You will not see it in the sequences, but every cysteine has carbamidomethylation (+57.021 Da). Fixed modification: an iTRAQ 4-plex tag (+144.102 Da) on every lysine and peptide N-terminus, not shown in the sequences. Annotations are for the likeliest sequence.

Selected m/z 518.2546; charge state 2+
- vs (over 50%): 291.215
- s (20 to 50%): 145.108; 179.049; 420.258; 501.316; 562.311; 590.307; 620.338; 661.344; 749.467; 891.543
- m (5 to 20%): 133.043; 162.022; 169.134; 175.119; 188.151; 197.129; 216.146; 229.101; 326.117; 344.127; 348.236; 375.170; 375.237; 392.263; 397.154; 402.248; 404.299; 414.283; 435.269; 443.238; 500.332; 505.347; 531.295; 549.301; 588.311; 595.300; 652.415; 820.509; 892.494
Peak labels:
| m/z | ion |
|---|---|
| 179.049 | y1 |
| 375.170 | y3 |
| 443.238 | b4 |
| 590.307 | b5 |
| 661.344 | b6 |
| 562.311 | a5 |
| 133.043 | imm. C(cam) |
| 145.108 | cleaved tag |
Ranked matches:
#1 SGPGFAPVC (secure, 99%)
Share of listed intensity explained: 25%
Backbone bonds with an ion: 4 of 8
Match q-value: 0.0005
Organism: Mus musculus

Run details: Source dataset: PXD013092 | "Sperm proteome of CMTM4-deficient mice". This sample is of Mus musculus origin. Experimental condition: material: sperm; itraq mix: Cmtm4 knockout and wild type. Protease: trypsin. The data come from Q Exactive.